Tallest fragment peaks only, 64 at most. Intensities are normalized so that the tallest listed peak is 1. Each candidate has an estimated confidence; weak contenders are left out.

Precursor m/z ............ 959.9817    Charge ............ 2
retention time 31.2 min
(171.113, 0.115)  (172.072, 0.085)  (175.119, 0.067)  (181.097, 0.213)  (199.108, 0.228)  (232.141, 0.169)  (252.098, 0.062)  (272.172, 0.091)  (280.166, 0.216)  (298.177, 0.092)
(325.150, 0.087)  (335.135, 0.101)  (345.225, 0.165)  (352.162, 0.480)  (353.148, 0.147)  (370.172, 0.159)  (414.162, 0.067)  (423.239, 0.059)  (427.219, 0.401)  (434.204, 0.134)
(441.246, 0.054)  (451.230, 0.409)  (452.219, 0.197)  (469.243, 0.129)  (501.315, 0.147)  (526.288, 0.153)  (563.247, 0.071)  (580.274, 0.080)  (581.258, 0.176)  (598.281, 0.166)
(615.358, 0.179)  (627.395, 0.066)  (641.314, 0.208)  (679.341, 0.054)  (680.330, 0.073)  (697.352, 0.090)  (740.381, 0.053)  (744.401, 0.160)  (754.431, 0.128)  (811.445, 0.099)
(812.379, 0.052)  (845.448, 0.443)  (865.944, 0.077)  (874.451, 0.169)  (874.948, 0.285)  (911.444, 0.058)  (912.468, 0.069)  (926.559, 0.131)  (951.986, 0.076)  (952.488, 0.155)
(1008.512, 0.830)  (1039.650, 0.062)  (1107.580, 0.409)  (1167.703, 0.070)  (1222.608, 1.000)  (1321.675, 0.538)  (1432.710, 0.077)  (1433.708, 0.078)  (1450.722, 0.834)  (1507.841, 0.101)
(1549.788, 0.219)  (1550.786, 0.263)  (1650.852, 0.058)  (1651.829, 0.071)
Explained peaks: {"1222.608": "y11", "1450.722": "y13", "1008.512": "y9", "1321.675": "y12", "352.162": "b4-H2O", "845.448": "y8", "451.230": "b5-H2O", "1107.580": "y10", "427.219": "int PTVE", "874.948": "y16^2 iso1", "1550.786": "y14 iso1", "199.108": "int PT", "1549.788": "y14", "280.166": "int PTV-H2O", "181.097": "int PT-H2O", "641.314": "int PTVEVD", "452.219": "b5-NH3", "615.358": "y6", "581.258": "b6-NH3", "232.141": "y2", "874.451": "y16^2", "598.281": "b6", "345.225": "y3", "744.401": "y7", "370.172": "b4", "526.288": "int PTVEV", "501.315": "y5", "353.148": "b4-NH3", "469.243": "b5", "171.113": "int LG", "298.177": "int PTV", "697.352": "b7", "172.072": "b2", "580.274": "b6-H2O", "1433.708": "y13-H2O iso1", "1432.710": "y13-H2O", "680.330": "b7-NH3", "175.119": "y1", "252.098": "b3-NH3", "911.444": "b9", "441.246": "a5", "679.341": "b7-H2O", "812.379": "b8"}
Assignment: GNPTVEVDVYTENGVLGR
Certainty: 99%
Elemental formula: C82H131N23O30
Theoretical neutral mass: 1917.9432 Da
Mass error: +2.9 ppm

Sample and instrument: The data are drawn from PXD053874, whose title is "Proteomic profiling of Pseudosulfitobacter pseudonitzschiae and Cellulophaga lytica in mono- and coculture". The study's record names Cellulophaga lytica and Pseudosulfitobacter pseudonitzschiae. Sample details: material: cells from agar colonies; medium: RMAR agar (1.2% agar). The protease here was trypsin. Note that the data were acquired on Orbitrap Exploris 480 with HCD fragmentation.